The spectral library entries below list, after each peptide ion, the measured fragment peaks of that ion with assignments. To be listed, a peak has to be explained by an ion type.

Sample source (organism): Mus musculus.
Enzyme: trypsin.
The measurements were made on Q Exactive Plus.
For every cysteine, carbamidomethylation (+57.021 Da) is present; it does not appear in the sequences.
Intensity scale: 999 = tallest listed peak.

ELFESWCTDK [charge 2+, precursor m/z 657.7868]
120.081[999] imm(F)|215.138[394] a2
796.325[345] y6|129.102[310] y1-H2O
925.364[256] y7|1072.431[218] y8
147.112[205] y1|277.118[178] int. FE
523.218[172] y4|243.132[143] b2
363.184[121] y3|709.291[113] y5
372.192[103] b3-H2O|907.355[103] y7-H2O
249.122[92] int. FE-CO|159.091[89] imm(W)
130.086[85] y1-NH3|225.122[65] b2-H2O
102.055[47] a1|262.140[31] y2
Confidence in the match: 0.99

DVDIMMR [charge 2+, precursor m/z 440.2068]
187.107[999] a2|665.310[503] y5
72.081[370] imm(V)|86.097[226] imm(L/I)
437.199[177] y3|550.282[169] y4
175.119[159] y1|215.102[145] b2
330.129[64] b3|289.131[61] y2-NH3
201.123[50] int. DI-CO|306.161[44] y2
420.174[44] y3-NH3|88.040[43] a1
229.118[42] int. DI|360.159[31] int. DIM
104.053[23] imm(M)|158.092[13] y1-NH3
157.109[11] y1-H2O
Confidence in the match: 0.99